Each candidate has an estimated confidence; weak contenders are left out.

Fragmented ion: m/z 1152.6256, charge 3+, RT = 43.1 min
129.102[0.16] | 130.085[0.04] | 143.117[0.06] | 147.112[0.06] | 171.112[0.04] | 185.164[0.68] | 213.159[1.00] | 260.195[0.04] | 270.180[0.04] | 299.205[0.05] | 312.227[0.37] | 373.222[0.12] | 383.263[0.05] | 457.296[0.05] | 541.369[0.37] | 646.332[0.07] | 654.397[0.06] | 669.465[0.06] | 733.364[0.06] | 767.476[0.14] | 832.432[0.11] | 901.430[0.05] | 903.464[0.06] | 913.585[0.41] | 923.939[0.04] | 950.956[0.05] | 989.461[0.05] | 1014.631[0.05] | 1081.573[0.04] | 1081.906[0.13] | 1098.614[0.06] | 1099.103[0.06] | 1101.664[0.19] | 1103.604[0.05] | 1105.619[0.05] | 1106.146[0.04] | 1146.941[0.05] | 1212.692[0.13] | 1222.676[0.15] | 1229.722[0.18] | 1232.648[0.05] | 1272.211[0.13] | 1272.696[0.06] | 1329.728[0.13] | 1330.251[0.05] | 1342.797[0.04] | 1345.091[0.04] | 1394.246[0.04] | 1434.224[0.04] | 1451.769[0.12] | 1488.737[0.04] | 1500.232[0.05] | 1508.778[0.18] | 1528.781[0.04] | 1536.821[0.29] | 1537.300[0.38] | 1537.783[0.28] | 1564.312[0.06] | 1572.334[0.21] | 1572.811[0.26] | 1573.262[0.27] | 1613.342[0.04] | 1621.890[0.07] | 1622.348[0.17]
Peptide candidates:
#1 IVVAGNN[Deamidated]EDVSFSRPADLDLIQSTPFKPLALK (0.70)
#2 IVVAGN[Deamidated]NEDVSFSRPADLDLIQSTPFKPLALK (0.10)
#3 IVVAGNNEDVSFSRPADLDLIQSTPFKPLALK at M+1 (0.05)
Protein: Mitochondrial fission factor (MFF, Q9GZY8)
Position in protein: 83-114
Protein's organism: Homo sapiens
Interpreted peaks (top candidate):
129.10 y1-H2O
130.09 y1-NH3
143.12 internal VA-CO
147.11 y1
171.11 internal VA
185.16 a2
213.16 b2
260.20 y2
270.18 internal VVA
312.23 b3
373.22 internal PFK
383.26 b4
457.30 y8 2+
541.37 y5
654.40 internal PFKPLA
669.47 y6
913.59 y8
1014.63 y9
1101.66 y10
1105.62 y20 2+
1146.94 p-NH3 3+
1212.69 y11-NH3
1222.68 y22 2+
1229.72 y11
1272.21 y23 2+
1329.73 y24 2+
1342.80 y12
1394.25 y25 2+
1451.77 y26 2+
1508.78 y27 2+
1528.78 y28-NH3 2+
1537.30 y28 2+
1572.81 y29 2+
1613.34 y30-H2O 2+
1622.35 y30 2+

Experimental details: The sample is from Homo sapiens. The sample: material: primary proximal tubular epithelial cells; method: SILAC spike-in (heavy reference), Q Exactive. The fragmentation method was HCD.